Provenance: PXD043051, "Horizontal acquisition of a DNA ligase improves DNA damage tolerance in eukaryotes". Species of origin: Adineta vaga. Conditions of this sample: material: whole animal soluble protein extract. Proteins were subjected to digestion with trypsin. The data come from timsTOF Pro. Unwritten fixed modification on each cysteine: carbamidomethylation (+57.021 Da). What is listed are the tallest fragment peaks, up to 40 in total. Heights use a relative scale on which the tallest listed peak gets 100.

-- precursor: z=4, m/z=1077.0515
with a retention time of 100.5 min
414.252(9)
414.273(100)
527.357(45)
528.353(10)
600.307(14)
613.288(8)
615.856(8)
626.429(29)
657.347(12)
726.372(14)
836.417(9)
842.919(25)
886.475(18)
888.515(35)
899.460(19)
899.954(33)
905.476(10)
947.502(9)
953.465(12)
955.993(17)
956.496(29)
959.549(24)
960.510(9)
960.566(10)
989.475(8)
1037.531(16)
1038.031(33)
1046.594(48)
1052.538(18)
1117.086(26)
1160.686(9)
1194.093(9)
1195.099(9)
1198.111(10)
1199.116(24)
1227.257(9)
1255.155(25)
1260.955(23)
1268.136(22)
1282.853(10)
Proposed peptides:
1. AAIRDDDPVVFLENELIYGQQFAISDEALSPDFVLPIGK	0.90
Modified residues: none
Theoretical neutral mass: 4304.1893 Da
Bonds covered: 13 of 38
Observed mass: 4304.177 Da
Stretches of unproven order: A1-V9, L12-E15, G19-Q21, A23-P31, D32-F33, P36-K39
Interpreted peaks: y4 414.273, y5 +L 527.357, y6 +V 626.429, y8 +DF 888.515, y17^2+ 886.475, y22^2+ 1198.111, b9 953.465, b10 +V 1052.538, b11^2+ +F 600.307, b15^2+ 842.919, b16^2+ +L 899.460, b17^2+ +I 955.993, b18^2+ +Y 1037.531, b21^2+ +GQQ 1194.093, b17-NH3^2+ 947.502, b16^2+ iso1 899.954, b17^2+ iso1 956.496, b18^2+ iso1 1038.031